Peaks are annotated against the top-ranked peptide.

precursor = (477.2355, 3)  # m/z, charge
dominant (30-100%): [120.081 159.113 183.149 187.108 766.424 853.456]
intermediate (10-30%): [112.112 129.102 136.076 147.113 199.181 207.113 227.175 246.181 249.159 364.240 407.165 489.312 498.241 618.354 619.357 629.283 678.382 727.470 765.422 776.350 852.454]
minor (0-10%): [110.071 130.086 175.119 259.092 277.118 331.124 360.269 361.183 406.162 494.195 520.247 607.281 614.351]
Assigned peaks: 175.119 -> y1 +R | 361.183 -> y3 +GE | 498.241 -> y4 +H | 629.283 -> y5 +M | 776.350 -> y6 +F | 183.149 -> a2 | 331.124 -> int TDN | 110.071 -> H immonium | 120.081 -> F immonium
Peptide: (+26.02)-AITDNLFMHGER, long shot

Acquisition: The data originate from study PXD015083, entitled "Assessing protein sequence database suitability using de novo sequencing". Recorded for this sample: organism: Leucoraja erinacea (little skate); material: ampullae of Lorenzini hydrogel; extract: tryptic digest, MCX solid phase extraction. Protein cleavage by trypsin. Frag. method: HCD.